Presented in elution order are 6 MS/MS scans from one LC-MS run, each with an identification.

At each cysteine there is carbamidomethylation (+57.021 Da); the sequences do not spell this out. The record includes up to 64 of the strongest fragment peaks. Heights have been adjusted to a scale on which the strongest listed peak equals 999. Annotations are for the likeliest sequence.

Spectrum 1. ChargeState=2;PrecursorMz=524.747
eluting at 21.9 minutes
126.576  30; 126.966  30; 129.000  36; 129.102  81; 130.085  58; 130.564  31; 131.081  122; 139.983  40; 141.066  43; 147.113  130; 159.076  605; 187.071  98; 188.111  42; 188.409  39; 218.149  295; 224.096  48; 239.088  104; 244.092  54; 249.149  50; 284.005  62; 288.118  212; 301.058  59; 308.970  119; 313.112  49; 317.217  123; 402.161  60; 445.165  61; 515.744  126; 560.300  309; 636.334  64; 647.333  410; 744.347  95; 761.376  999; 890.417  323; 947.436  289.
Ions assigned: y1 at 147.113, y2 at 218.149, y3 at 317.217, y5 at 560.300, y6 at 647.333, y7 at 761.376, y8 at 890.417, y9 at 947.436, b2 at 159.076, b3 at 288.118, b4 at 402.161, y1-H2O at 129.102, y1-NH3 at 130.085, y7-NH3 at 744.347, b2-H2O at 141.066, a2 at 131.081, precursor-H2O++ at 515.744, internal GE at 187.071, internal EN at 244.092, internal ENSN at 445.165
Interpretation: TGENSNEVAK
Confidence: 99%
Monoisotopic mass: 1047.4833 Da; Precursor neutral mass: 1047.479 Da; Residues the ladder does not order: N6-E7

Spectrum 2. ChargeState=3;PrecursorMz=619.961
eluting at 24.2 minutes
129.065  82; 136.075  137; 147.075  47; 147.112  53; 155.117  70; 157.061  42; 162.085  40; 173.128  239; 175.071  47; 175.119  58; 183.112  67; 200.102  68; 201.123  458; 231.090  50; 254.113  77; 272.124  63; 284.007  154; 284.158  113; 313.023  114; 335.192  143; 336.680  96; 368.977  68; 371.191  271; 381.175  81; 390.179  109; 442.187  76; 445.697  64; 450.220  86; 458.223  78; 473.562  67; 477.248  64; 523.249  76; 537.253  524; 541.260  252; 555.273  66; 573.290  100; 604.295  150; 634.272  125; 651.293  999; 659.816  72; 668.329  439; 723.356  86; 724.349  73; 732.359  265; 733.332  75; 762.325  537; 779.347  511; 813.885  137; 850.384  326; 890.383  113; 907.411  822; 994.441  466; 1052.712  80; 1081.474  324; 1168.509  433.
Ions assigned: y1 at 147.112, y3 at 335.192, y4 at 450.220, y5 at 537.253, y6 at 651.293, y7 at 779.347, y7++ at 390.179, y8 at 850.384, y9 at 907.411, y10 at 994.441, y11 at 1081.474, y12 at 1168.509, b2 at 201.123, y6-NH3 at 634.272, y7-NH3 at 762.325, y7-H2O++ at 381.175, y9-NH3 at 890.383, y9-NH3++ at 445.697, b2-H2O at 183.112, b3-H2O at 284.158, b4-H2O at 371.191, b6-H2O at 573.290, a2 at 173.128, internal GA at 129.065, internal SS-CO at 147.075, internal SS-H2O at 157.061, internal SS at 175.071, internal AQ at 200.102
Interpretation: LSTSTTVSSSGAQNSDSTK
Confidence: 99%
Monoisotopic mass: 1856.8599 Da; Precursor neutral mass: 1856.861 Da; Residues the ladder does not order: L1-S2, T3-V7, S17-T18

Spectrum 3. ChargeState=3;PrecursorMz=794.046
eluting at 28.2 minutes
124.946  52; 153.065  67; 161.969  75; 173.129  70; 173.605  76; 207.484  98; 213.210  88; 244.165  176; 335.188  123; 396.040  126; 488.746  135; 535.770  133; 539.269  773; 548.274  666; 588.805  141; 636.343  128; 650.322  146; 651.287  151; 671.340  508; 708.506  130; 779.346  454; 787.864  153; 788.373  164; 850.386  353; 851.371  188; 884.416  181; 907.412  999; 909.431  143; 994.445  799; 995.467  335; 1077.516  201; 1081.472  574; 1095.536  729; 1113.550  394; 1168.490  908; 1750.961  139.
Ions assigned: y3 at 335.188, y6 at 651.287, y7 at 779.346, y8 at 850.386, y9 at 907.412, y10 at 994.445, y11 at 1081.472, y12 at 1168.490, b7 at 636.343, b12 at 1113.550, b14++ at 650.322, b12-H2O at 1095.536, b12-H2O++ at 548.274, precursor-NH3+++ at 788.373
Interpretation: ASVAGHLSTSTTVSSSGAQNSDSTK
Confidence: 90%
Monoisotopic mass: 2379.1150 Da; Precursor neutral mass: 2379.116 Da; Residues the ladder does not order: A1-L7, S8-T12, N20-D22, S23-K25

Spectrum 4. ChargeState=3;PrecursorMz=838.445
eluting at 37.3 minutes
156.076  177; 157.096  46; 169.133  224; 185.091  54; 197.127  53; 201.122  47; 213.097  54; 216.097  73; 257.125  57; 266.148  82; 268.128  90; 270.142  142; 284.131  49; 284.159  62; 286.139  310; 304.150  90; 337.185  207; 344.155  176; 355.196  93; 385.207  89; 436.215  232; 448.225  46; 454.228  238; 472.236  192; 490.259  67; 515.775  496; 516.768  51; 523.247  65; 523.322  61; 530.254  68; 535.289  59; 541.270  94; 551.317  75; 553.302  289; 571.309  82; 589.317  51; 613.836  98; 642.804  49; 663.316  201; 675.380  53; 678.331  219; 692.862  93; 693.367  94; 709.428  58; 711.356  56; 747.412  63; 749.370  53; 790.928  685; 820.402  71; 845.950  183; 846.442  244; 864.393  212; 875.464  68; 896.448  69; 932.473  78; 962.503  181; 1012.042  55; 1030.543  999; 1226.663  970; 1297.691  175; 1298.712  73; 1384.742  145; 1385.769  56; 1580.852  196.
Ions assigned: y1 at 156.076, y2 at 213.097, y3 at 284.131, y6 at 541.270, y7 at 678.331, y8 at 749.370, y9 at 820.402, y11 at 1030.543, y11++ at 515.775, y13 at 1226.663, y13++ at 613.836, y14 at 1297.691, y15 at 1384.742, y15++ at 692.862, y17 at 1580.852, y17++ at 790.928, y20++ at 962.503, y21++ at 1012.042, b3 at 304.150, b5 at 490.259, b6 at 589.317, b9 at 932.473, y18-H2O++ at 845.950, y18-NH3++ at 846.442, b2-H2O at 185.091, b3-H2O at 286.139, b4-H2O at 385.207, b5-H2O at 472.236, b6-H2O at 571.309, internal PV-CO at 169.133, internal PV at 197.127, internal TV at 201.122, internal SQ at 216.097, internal QQ at 257.125, internal PVS-H2O at 266.148, internal PVS at 284.159, internal SQQ at 344.155, internal PVSA at 355.196, internal PVSAPV at 551.317, y15++ M+1 at 693.367
Interpretation: TTTVSVSQQPVSAPVPIAAHASVAGH via the M+1 peak
Confidence: 90%
Monoisotopic mass: 2511.3082 Da; Precursor neutral mass: 2512.313 Da (M+1 peak); Residues the ladder does not order: V4-S5, S7-Q9, P10-V11, P14-V15, P16-I17, A21-V23

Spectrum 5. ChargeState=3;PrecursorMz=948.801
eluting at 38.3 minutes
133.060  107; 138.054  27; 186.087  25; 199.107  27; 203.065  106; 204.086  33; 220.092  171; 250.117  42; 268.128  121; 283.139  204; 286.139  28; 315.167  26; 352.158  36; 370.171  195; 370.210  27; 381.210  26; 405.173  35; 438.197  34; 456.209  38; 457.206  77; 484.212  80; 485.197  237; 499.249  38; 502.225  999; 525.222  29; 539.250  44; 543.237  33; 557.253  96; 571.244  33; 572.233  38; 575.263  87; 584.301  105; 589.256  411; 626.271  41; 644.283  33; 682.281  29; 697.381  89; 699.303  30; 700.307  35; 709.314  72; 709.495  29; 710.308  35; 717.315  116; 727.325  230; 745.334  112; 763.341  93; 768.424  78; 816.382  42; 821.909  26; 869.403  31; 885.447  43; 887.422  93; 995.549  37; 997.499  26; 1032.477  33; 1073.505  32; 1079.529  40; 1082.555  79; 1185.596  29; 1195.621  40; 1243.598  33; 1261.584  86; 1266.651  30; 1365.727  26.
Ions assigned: y1 at 133.060, y2 at 220.092, y4 at 405.173, y5 at 502.225, y6 at 589.256, y7 at 717.315, y8 at 816.382, y9 at 887.422, y12 at 1185.596, b3 at 286.139, b8 at 763.341, b11 at 1032.477, b13 at 1261.584, y2-NH3 at 203.065, y5-H2O at 484.212, y5-NH3 at 485.197, y6-H2O at 571.244, y6-NH3 at 572.233, y7-H2O at 699.303, y9-H2O at 869.403, b3-H2O at 268.128, b5-H2O at 456.209, b6-H2O at 543.237, b7-H2O at 644.283, b8-H2O at 745.334, internal GQ at 186.087, internal TP at 199.107, internal PGQ at 283.139, internal VQS at 315.167, internal QSPG at 370.171, internal GQLA at 370.210, internal PTATQ at 499.249, internal PSTSTT at 575.263, internal PTSLGQ at 584.301
Interpretation: STPSTSTTPTATQPTSLGQLAVQSPGQSN
Confidence: 90%
Monoisotopic mass: 2843.3785 Da; Precursor neutral mass: 2843.381 Da; Residues the ladder does not order: S1-P3, S4-T8, P9-A11, T12-Q13, P14-L17, G18-L20, G26-Q27

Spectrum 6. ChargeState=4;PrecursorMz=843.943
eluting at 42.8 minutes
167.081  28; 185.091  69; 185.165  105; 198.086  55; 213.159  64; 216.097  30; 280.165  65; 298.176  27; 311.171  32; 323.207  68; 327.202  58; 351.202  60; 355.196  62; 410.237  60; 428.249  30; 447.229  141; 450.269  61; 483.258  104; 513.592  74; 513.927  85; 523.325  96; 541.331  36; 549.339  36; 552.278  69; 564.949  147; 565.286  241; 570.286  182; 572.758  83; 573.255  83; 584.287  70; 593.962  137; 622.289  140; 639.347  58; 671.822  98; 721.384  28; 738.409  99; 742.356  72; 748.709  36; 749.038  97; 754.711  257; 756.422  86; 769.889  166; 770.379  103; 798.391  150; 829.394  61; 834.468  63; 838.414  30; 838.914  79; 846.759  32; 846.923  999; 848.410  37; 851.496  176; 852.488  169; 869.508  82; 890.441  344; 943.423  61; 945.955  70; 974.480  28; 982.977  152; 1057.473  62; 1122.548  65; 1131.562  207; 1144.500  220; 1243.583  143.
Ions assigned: y4 at 447.229, y5 at 584.287, y7 at 742.356, y8 at 829.394, y9 at 943.423, y10 at 1057.473, y11 at 1144.500, y11++ at 572.758, y12 at 1243.583, y12++ at 622.289, y13++ at 671.822, y15++ at 769.889, y15+++ at 513.592, y16++ at 798.391, y17++ at 846.923, y17+++ at 564.949, y18++ at 890.441, y18+++ at 593.962, y20++ at 982.977, y23++ at 1131.562, y23+++ at 754.711, y17-NH3++ at 838.414, y19-NH3++ at 945.955, y23-H2O++ at 1122.548, internal PS-H2O at 167.081, internal PS at 185.091, internal LV-CO at 185.165, internal NT-H2O at 198.086, internal LV at 213.159, internal NT at 216.097, internal IPS-H2O at 280.165, internal IPS at 298.176, internal LVN at 327.202, internal PGPV at 351.202, internal PSLG at 355.196, internal LVNT at 428.249, internal PGPVV at 450.269, internal PSLGQ at 483.258, internal PGPVVV at 549.339, internal PSLGQS at 570.286, y15+++ M+1 at 513.927, y17+++ M+1 at 565.286, y11++ M+1 at 573.255
Interpretation: [+43.0058]-AKLVNTLNTIPSLGQSPGPVVVSNNSSAHGSQR
Confidence: 90%
Monoisotopic mass: 3371.7546 Da; Precursor neutral mass: 3371.743 Da; Residues the ladder does not order: A1-I10, P11-L13, G14-Q15, P19-V20, S27-A28, G30-R33

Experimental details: Species sampled: Homo sapiens. For these spectra the fragmentation method was HCD.